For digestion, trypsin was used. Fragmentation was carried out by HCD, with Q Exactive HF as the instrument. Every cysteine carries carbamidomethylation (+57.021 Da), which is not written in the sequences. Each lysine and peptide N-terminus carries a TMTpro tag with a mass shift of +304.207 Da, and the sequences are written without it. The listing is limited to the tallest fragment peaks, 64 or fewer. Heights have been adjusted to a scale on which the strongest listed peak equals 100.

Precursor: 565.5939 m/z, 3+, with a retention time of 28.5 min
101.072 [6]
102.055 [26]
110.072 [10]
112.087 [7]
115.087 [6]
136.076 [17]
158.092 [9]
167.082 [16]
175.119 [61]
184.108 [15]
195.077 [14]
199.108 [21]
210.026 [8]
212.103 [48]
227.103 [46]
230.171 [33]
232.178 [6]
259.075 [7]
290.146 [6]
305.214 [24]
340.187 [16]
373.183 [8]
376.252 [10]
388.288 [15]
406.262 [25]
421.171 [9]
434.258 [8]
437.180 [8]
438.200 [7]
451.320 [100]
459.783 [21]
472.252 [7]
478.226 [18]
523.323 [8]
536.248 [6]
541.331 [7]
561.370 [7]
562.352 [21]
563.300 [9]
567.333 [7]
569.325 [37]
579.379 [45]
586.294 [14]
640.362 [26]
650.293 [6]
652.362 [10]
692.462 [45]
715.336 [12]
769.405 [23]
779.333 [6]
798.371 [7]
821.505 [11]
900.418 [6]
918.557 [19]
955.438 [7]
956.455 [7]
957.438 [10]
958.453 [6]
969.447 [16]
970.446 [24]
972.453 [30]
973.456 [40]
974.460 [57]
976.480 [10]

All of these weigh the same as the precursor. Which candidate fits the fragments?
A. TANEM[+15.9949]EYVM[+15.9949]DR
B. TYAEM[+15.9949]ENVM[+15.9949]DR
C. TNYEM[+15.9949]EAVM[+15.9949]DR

Choice B (TYAEM[+15.9949]ENVM[+15.9949]DR). Matches among the b and y ions: 5 for A, 10 for B and 5 for C.

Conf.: confident
Assigned peaks: 175.119 is y1, 290.146 is y2, 437.180 is y3, 536.248 is y4, 650.293 is y5, 779.333 is y6, 406.262 is b1, 569.325 is b2, 640.362 is b3, 769.405 is b4, 158.092 is y1-NH3, 373.183 is y3-CH4SO, 472.252 is y4-CH4SO, 586.294 is y5-CH4SO, 715.336 is y6-CH4SO, 541.331 is a2, 102.055 is E immonium, 112.087 is R-NH3 immonium, 136.076 is Y immonium, 305.214 is cleaved tag